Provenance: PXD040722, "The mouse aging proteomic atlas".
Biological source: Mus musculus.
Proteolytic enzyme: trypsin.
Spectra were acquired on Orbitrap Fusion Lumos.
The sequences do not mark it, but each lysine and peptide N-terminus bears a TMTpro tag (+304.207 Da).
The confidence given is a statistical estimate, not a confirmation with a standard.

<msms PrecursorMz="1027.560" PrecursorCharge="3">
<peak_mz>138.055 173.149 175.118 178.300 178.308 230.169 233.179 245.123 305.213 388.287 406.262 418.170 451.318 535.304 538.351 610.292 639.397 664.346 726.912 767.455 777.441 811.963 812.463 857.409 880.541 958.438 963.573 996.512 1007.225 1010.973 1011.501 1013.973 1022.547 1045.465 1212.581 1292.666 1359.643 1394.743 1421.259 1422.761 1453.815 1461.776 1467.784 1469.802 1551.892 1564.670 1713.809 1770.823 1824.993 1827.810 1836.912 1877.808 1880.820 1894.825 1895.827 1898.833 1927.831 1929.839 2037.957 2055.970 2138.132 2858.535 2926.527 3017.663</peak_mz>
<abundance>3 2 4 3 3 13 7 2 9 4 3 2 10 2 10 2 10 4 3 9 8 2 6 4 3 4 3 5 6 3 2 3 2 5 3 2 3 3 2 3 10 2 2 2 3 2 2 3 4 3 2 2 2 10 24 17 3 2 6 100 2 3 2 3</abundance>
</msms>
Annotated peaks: 305.213 cleaved tag, 406.262 b1, 451.318 y1, 535.304 b2, 538.351 y2, 639.397 y3, 664.346 b3, 726.912 b7²⁺, 767.455 y4, 811.963 b9²⁺, 880.541 y5, 963.573 y6-CH4SO, 1394.743 y10-CH4SO, 1551.892 b8
Best hit: TEELNKEVASNTEM[+15.9949]IQTSK, probability 99%
Matched intensity: 20% | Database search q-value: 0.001 | Taxon: Mus musculus | Order not shown by the fragments: L4-E7, S10-M14